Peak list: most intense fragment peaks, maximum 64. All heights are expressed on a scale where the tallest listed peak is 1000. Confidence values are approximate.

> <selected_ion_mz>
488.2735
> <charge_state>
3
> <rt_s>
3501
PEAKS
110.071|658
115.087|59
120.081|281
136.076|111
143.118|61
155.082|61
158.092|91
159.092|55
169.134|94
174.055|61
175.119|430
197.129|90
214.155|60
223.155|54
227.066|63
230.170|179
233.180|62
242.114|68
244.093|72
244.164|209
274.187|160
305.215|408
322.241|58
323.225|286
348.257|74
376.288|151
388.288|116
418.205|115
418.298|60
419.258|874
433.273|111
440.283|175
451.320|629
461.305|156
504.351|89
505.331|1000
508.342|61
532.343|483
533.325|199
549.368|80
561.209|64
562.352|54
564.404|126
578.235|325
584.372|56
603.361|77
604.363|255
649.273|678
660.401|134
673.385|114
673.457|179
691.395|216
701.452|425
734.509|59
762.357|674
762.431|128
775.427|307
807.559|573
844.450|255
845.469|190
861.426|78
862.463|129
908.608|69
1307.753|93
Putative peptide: [TMTpro]-VTPVLAC[Carbamidomethyl]QDR [firm]
Modifications: a TMTpro tag on the N-terminus and carbamidomethylation on C7 | Elemental formula: C56[13C]7H108N16[15N]2O19S | Calculated mass: 1461.7934 Da | Precursor error: +3.6 ppm | Order not shown by the fragments: V1-T2, Q8-D9
What each peak is: 505.331: b2, 649.273: y5, 762.357: y6, 175.119: y1, 701.452: b4, 305.215: cleaved tag, 578.235: y4, 673.457: a4, 376.288: a1, 418.205: y3, 158.092: y1-NH3, 861.426: y7, 561.209: y4-NH3, 584.372: b3-H2O

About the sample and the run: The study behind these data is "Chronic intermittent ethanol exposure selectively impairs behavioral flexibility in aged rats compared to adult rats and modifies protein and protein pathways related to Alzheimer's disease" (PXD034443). The sample was taken from Rattus norvegicus. Sample conditions: material: hippocampus; time: young adult (8 weeks old at start); tmt mix: ethanol gavage and water gavage rats; fraction: 4. enzyme=trypsin. Instrument of acquisition: Q Exactive HF.